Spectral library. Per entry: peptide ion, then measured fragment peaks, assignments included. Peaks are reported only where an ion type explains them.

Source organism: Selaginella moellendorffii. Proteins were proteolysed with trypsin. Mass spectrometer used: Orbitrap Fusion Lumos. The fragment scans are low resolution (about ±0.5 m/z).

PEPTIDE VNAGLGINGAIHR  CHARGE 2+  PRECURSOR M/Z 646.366
425.47 (8) = y_3
495.49 (7) = b_6-NH3
504.52 (8) = y_10++
540.18 (34) = y_11++
553.55 (9) = y_5
608.57 (9) = b_7-NH3
637.67 (100) = parent-H2O++
667.52 (36) = y_6
780.49 (15) = y_7
820.72 (5) = y_8-NH3
837.67 (62) = y_8
838.64 (20) = y_8 13C
950.77 (7) = y_9
1007.76 (10) = y_10
1008.86 (6) = y_10 13C
1078.83 (7) = y_11
1117.91 (9) = b_12
1118.89 (5) = b_12 13C
Reliability: very high

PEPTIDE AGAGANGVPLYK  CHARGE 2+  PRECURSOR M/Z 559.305
300.28 (6) = a_5
328.23 (10) = b_5
425.29 (12) = b_6-NH3
442.32 (7) = b_6
482.40 (11) = b_7-NH3
495.53 (19) = y_10++
520.47 (100) = y_4
521.44 (27) = y_4 13C
550.65 (93) = parent-H2O++
580.45 (17) = b_8-H2O
581.44 (35) = b_8-NH3
582.37 (9) = b_8-NH3 13C
598.42 (22) = b_8
619.53 (7) = y_5
676.57 (32) = y_6
677.56 (14) = y_6 13C
790.64 (44) = y_7
791.61 (20) = y_7 13C
861.66 (9) = y_8
918.68 (16) = y_9
919.70 (8) = y_9 13C
971.70 (10) = b_11
Reliability: very high

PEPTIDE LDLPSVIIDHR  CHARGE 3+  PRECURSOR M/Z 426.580
201.19 (4) = a_2
229.19 (10) = b_2
312.36 (3) = y_2
327.37 (3) = y_5++
417.52 (4) = b_8-H2O++
420.60 (14) = y_7++
469.01 (48) = y_8++
525.56 (100) = y_9++
540.36 (5) = y_4
583.14 (48) = y_10++
607.49 (2) = b_6-H2O
625.46 (5) = b_6
626.55 (2) = b_6 13C
738.57 (4) = b_7
739.55 (1) = b_7 13C
Reliability: very high